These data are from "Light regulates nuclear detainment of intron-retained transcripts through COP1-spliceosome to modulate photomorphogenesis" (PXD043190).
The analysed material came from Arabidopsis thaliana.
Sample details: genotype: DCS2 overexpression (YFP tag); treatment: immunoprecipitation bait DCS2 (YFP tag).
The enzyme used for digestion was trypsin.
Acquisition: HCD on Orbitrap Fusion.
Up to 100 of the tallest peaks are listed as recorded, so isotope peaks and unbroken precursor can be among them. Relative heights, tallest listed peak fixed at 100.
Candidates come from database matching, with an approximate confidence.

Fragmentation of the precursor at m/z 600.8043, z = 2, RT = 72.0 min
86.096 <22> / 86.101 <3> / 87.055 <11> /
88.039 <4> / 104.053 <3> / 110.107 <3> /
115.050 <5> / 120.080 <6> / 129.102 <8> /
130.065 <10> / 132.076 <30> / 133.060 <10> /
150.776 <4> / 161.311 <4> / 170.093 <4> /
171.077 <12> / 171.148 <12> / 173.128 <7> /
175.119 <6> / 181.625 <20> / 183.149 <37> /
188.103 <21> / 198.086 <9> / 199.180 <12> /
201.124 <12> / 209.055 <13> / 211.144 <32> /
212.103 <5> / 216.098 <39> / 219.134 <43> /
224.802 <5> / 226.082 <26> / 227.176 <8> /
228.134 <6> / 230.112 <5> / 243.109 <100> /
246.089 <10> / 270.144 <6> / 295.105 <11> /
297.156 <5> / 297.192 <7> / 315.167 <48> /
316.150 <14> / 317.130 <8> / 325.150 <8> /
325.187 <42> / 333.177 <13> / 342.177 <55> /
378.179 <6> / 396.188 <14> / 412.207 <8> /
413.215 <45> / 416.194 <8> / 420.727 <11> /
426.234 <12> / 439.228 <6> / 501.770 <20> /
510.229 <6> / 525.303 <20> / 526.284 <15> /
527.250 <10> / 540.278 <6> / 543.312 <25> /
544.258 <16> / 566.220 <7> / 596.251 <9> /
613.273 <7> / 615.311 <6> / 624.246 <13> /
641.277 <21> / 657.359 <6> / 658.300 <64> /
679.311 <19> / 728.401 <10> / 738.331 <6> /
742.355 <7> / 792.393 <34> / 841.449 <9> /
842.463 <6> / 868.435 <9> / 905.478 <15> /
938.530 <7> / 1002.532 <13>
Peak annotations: y2 +TV (219.134), y3 +N (333.177), y5 +PI (543.312), y6 +N (657.359), b2 +NQ (243.109), b3 +V (342.177), b4 +A (413.215), b5 +M (544.258), b6 +N (658.300), b8 +PI (868.435), y2-H2O (201.124), y3-H2O (315.167), y3-NH3 (316.150), y5-H2O (525.303), y5-NH3 (526.284), b2-NH3 (226.082), b3-NH3 (325.150), b4-NH3 (396.188), b6-NH3 (641.277), b7-NH3 (738.331), a1 (87.055), int PI-CO (183.149), int NT-CO (188.103), int NT-H2O (198.086), int PI (211.144), int NP (212.103), int NT (216.098), int QV (228.134), int MN (246.089), int AMN (317.130), int NPI (325.187), int VAMN (416.194), int PINT (426.234), int NPIN (439.228), immonium L/I (86.096), immonium M (104.053)
Candidate sequences: {"NQVAMNPINTV": "confident, 99%"}
Mods: none
Chemical formula: C50H85N15O17S
Intensity explained: 65%
Cleavages seen: 7 of 10
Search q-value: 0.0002
Organism: Arabidopsis thaliana